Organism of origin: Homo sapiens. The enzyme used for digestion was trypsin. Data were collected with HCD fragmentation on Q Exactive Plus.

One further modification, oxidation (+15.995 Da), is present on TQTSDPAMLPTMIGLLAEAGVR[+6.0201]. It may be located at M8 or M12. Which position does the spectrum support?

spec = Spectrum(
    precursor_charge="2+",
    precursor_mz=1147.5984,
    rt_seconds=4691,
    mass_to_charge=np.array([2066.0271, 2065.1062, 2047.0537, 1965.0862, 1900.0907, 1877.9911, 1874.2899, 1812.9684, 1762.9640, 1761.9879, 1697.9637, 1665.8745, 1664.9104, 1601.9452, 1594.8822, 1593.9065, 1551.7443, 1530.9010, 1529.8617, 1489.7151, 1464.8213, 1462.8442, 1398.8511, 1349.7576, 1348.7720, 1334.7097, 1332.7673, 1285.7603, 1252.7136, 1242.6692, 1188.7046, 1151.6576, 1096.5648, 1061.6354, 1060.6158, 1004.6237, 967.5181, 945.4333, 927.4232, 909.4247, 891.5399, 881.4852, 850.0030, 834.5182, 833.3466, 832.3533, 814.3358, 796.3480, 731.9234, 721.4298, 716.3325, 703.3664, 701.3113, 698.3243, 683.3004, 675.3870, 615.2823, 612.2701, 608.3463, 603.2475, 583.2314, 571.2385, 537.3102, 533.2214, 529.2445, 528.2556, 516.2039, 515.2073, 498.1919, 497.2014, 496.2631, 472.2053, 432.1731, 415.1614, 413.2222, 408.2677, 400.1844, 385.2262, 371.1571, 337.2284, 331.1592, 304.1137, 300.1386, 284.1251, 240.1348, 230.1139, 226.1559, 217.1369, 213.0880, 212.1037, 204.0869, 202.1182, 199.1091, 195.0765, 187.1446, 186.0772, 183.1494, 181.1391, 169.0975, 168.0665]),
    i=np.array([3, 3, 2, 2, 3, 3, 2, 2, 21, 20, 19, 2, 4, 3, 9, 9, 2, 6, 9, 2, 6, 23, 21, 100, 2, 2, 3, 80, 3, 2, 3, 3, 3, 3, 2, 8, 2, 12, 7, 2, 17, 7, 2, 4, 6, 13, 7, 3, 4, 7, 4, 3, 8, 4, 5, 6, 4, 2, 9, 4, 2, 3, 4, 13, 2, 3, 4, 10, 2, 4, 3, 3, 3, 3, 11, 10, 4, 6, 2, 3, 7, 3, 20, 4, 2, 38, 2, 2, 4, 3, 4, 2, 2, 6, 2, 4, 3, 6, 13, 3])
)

The modification is located at M12, i.e. TQTSDPAMLPTM[+15.9949]IGLLAEAGVR[+6.0201]. Localization to M12 is in line with b8 at 832.3533, y13 at 1349.7576 and y14 at 1462.8442; localization to M8 is not.

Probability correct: 99%
Peak annotations: 1349.7576 y13; 1285.7603 y13-CH4SO; 230.1139 b2; 1462.8442 y14; 1398.8511 y14-CH4SO; 1761.9879 y17; 300.1386 internal PAM; 891.5399 y9; 832.3533 b8; 533.2214 b5; 169.0975 internal PA; 945.4333 b9; 413.2222 internal PAML; 408.2677 y4; 515.2073 b5-H2O; 1593.9065 y15; 608.3463 y6; 1004.6237 y10; 701.3113 b7; 814.3358 b8-H2O; 927.4232 b9-H2O; 721.4298 y7; 881.4852 y17^2; 331.1592 b3; 181.1391 y1; 675.3870 y13^2; 683.3004 b7-H2O; 731.9234 y14^2; 1664.9104 y16; 537.3102 y5; 400.1844 b4-H2O; 834.5182 y8; 284.1251 internal DPA; 213.0880 b2-NH3; 1252.7136 y12; 337.2284 y3; 432.1731 internal QTSD; 1151.6576 y11; 212.1037 b2-H2O; 2065.1062 y20; 1188.7046 y12-CH4SO; 304.1137 internal TSD; 2047.0537 y20-H2O; 202.1182 a2; 371.1571 internal SDPA; 612.2701 b6-H2O; 199.1091 internal PT